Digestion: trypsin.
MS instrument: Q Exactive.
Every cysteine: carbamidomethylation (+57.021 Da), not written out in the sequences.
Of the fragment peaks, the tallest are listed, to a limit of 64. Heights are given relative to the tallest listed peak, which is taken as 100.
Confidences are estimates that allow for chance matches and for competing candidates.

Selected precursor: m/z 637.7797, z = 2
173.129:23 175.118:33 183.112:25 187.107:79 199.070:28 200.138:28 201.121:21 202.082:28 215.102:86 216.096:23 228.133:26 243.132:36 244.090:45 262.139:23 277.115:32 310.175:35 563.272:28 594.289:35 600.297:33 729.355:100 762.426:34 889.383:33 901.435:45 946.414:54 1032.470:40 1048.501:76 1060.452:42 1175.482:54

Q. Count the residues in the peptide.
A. 12 residues.

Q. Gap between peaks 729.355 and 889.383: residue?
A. The peaks are 160.028 apart, matching cysteine (C) with carbamidomethylation with residue mass 160.031.

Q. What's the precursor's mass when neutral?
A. M = (m/z − 1.00728) × 2 = 1273.545 Da.

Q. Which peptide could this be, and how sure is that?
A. VDGGGCSGFQYK
Match probability: 0.99

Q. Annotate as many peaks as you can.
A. 187.107 is a2; 215.102 is b2; 310.175 is y2; 729.355 is y6; 889.383 is y7; 946.414 is y8; 1060.452 is y10; 1175.482 is y11

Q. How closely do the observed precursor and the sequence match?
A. We calculate m/z 637.7771, so the error is +4.0 ppm.

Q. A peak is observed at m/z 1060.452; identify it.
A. The ion y10 accounts for m/z 1060.452: the last 10 residues (GGGCSGFQYK), charge 1+.